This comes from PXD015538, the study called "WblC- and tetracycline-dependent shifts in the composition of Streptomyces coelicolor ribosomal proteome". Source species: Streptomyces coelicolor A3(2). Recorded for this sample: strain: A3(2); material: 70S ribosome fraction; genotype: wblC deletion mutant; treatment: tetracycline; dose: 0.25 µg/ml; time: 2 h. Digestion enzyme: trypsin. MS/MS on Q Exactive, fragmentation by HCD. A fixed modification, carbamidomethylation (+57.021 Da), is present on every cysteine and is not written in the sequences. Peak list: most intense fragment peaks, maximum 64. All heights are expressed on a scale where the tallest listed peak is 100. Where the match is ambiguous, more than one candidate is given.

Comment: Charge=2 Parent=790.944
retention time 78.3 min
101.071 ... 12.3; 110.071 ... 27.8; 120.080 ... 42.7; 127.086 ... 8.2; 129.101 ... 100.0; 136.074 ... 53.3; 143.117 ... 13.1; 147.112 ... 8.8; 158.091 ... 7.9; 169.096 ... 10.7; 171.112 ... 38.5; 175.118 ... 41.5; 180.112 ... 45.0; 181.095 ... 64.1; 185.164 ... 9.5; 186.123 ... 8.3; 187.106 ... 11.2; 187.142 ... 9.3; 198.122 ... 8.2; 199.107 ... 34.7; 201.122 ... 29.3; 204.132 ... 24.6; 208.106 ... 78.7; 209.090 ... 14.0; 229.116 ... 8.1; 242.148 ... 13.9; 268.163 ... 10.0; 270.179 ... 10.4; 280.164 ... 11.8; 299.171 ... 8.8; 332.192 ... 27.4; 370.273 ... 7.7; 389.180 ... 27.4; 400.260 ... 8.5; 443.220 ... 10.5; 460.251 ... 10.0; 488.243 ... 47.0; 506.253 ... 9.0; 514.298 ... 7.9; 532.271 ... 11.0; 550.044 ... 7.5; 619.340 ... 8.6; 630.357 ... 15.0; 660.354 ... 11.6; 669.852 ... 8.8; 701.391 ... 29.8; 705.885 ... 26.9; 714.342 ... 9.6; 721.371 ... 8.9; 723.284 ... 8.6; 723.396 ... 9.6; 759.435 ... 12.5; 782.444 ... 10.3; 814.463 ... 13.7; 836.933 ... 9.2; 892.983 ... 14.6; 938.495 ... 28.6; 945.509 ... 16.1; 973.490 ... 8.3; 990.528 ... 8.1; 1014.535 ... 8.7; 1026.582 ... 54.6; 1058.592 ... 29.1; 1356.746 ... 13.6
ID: QPPTVIMLAGLQGAGK (prob. 0.99)
Modified residues: none
Theoretical neutral mass: 1579.8756 Da
Matched intensity: 37%
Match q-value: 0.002
Organism: Streptomyces coelicolor
Neutral mass: 1579.873 Da
Residues whose order the peaks leave open: Q1-V5, G10-L11, G13-A14
Fragment assignments:
101.071 ... 12.3 a1+; 110.071 ... 27.8 unknown; 120.080 ... 42.7 unknown; 127.086 ... 8.2 unknown; 129.101 ... 100.0 y1-H2O+; 136.074 ... 53.3 unknown; 143.117 ... 13.1 unknown; 147.112 ... 8.8 y1+; 158.091 ... 7.9 unknown; 169.096 ... 10.7 unknown; 171.112 ... 38.5 unknown; 175.118 ... 41.5 unknown; 180.112 ... 45.0 unknown; 181.095 ... 64.1 unknown; 185.164 ... 9.5 unknown; 186.123 ... 8.3 y2-H2O+; 187.106 ... 11.2 y2-NH3+; 187.142 ... 9.3 unknown; 198.122 ... 8.2 a2+; 199.107 ... 34.7 unknown; 201.122 ... 29.3 unknown; 204.132 ... 24.6 y2+; 208.106 ... 78.7 b2-H2O+; 209.090 ... 14.0 b2-NH3+; 229.116 ... 8.1 unknown; 242.148 ... 13.9 internal-LAG; 268.163 ... 10.0 unknown; 270.179 ... 10.4 unknown; 280.164 ... 11.8 unknown; 299.171 ... 8.8 internal-GLQ; 332.192 ... 27.4 y4+; 370.273 ... 7.7 unknown; 389.180 ... 27.4 unknown; 400.260 ... 8.5 unknown; 443.220 ... 10.5 y5-NH3+; 460.251 ... 10.0 y5+; 488.243 ... 47.0 unknown; 506.253 ... 9.0 b5-NH3+; 514.298 ... 7.9 unknown; 532.271 ... 11.0 unknown; 550.044 ... 7.5 unknown; 619.340 ... 8.6 b6-NH3+; 630.357 ... 15.0 y7+; 660.354 ... 11.6 unknown; 669.852 ... 8.8 unknown; 701.391 ... 29.8 y8+; 705.885 ... 26.9 unknown; 714.342 ... 9.6 unknown; 721.371 ... 8.9 unknown; 723.284 ... 8.6 unknown; 723.396 ... 9.6 unknown; 759.435 ... 12.5 unknown; 782.444 ... 10.3 parent-NH3++; 814.463 ... 13.7 y9+; 836.933 ... 9.2 unknown; 892.983 ... 14.6 unknown; 938.495 ... 28.6 unknown; 945.509 ... 16.1 y10+; 973.490 ... 8.3 unknown; 990.528 ... 8.1 b10-H2O+; 1014.535 ... 8.7 unknown; 1026.582 ... 54.6 unknown; 1058.592 ... 29.1 y11+; 1356.746 ... 13.6 unknown